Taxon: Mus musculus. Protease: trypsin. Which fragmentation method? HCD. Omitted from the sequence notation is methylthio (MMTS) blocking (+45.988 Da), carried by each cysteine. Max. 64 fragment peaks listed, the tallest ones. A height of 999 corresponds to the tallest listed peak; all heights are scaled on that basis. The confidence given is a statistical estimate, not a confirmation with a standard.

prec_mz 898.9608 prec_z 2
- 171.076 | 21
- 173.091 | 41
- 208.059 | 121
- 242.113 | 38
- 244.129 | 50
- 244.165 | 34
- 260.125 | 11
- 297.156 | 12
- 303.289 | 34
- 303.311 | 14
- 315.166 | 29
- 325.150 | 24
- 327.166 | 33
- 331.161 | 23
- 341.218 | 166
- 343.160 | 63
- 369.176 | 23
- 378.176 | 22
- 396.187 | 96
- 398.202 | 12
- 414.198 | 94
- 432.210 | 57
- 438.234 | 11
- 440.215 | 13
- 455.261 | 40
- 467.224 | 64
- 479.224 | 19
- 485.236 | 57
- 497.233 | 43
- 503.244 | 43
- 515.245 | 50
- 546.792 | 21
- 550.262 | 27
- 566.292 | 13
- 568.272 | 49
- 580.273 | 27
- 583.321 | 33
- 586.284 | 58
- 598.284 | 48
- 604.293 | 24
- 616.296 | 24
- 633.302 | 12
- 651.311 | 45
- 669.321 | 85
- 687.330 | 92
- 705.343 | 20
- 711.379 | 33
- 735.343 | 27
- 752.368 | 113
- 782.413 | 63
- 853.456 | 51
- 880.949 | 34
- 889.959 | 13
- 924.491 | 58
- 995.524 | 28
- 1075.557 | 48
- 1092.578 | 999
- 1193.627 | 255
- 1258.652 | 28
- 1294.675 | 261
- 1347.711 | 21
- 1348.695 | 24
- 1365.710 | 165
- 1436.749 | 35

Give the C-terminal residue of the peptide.
Lysine (K).

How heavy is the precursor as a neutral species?
1795.907 Da, calculated as (m/z − 1.00728) × 2.

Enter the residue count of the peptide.
19 amino acid residues.

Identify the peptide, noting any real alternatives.
ATSTAATTPAAAAQQNPPK
Probability correct: 0.99

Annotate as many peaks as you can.
1092.578  y11
1294.675  y13
1193.627  y12
341.218  y3
1365.710  y14
414.198  b5-H2O
687.330  b8-H2O
343.160  b4-H2O
782.413  y7
924.491  y9
586.284  b7-H2O
432.210  b5
485.236  b6-H2O
853.456  y8
244.129  int. TAA
1075.557  y11-NH3
503.244  b6
173.091  b2
455.261  y4
242.113  b3-H2O
1436.749  y15
244.165  y2
583.321  y5
711.379  y6
995.524  y10
604.293  b7
1348.695  y14-NH3
331.161  int. STAA
546.792  y11^2
1347.711  y14-H2O
705.343  b8
566.292  y5-NH3
889.959  precursor-H2O^2
260.125  b3
438.234  y4-NH3

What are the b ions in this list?
b2, b3, b5, b6, b7 and b8.